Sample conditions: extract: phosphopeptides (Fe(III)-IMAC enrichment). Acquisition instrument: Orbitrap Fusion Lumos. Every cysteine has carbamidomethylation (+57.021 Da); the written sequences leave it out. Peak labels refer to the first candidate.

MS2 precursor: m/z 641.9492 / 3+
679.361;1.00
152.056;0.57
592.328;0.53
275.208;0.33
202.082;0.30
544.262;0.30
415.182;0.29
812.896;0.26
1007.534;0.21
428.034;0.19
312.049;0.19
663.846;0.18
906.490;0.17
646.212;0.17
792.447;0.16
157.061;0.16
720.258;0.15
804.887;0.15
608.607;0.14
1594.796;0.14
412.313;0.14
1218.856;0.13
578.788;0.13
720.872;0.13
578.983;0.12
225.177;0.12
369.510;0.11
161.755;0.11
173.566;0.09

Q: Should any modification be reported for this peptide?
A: Yes, the peptide is modified: phosphorylation on S4.

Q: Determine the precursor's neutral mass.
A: That works out to 1922.826 Da: (m/z − 1.00728) × 3.

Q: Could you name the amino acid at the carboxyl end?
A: That is lysine (K).

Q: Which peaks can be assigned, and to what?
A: 275.208 = y2 | 592.328 = y5 | 679.361 = y6 | 792.447 = y7 | 906.490 = y8 | 1007.534 = y9 | 663.846 = y12^2 | 720.872 = y13^2 | 202.082 = b2 | 812.896 = y15-H3PO4^2 | 720.258 = b7-H3PO4

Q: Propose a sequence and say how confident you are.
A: SNDS[+79.9663]NYGVTNISTTDKK
Confidence in the match: 0.95